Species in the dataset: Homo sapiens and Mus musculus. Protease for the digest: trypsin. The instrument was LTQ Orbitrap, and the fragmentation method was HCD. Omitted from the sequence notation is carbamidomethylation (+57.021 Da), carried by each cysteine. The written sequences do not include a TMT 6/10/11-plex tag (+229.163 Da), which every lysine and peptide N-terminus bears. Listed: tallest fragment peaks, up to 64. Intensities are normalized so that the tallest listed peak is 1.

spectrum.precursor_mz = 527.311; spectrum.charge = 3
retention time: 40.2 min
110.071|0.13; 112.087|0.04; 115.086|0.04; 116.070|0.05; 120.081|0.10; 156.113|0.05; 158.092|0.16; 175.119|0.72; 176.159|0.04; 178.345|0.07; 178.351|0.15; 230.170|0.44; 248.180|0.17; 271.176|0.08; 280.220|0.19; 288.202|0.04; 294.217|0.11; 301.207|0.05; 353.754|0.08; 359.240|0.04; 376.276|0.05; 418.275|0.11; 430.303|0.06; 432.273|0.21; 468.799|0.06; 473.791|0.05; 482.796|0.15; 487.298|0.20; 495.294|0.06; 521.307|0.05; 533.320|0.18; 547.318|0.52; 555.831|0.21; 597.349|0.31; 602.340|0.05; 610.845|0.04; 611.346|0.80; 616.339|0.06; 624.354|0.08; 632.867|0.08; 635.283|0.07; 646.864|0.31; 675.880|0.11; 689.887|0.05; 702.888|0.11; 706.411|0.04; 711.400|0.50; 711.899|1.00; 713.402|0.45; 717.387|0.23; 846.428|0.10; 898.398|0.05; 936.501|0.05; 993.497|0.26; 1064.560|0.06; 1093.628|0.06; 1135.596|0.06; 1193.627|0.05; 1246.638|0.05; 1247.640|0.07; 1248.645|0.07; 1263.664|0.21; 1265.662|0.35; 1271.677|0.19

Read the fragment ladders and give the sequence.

The precursor has m/z 527.311 and charge 3+, which gives a neutral mass of 1578.911 Da.

y fragments, read from the C-terminus, starting with one water and one proton (19.018):
y1 175.119: +156.101 = R
y2 288.202: +113.083 = L/I
y3 359.240: +71.038 = A
y4 487.298: +128.058 = Q
y5 616.339: +129.041 = E
y6 717.387: +101.048 = T
y7 846.428: +129.041 = E
y8 993.497: +147.069 = F
Last y ion to whole peptide (MH+): 586.42 = K(+229.16) with the terminal +229.16

Sequence matched: KFETEQALR (theoretical mass 1578.914 Da). The mass differences alone cannot distinguish L from I.

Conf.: very strong
Assigned peaks: 112.087: imm R-NH3, 120.081: imm F, 158.092: y1-NH3, 175.119: y1, 230.170: intact tag, 271.176: y2-NH3, 288.202: y2, 294.217: b1(2+), 359.240: y3, 432.273: b3(2+), 473.791: b4-H2O(2+), 482.796: b4(2+), 487.298: y4, 521.307: parent-H2O(3+), 547.318: b5(2+), 602.340: b6-H2O(2+), 611.346: b6(2+), 616.339: y5, 646.864: b7(2+), 717.387: y6, 846.428: y7, 993.497: y8, 1093.628: b5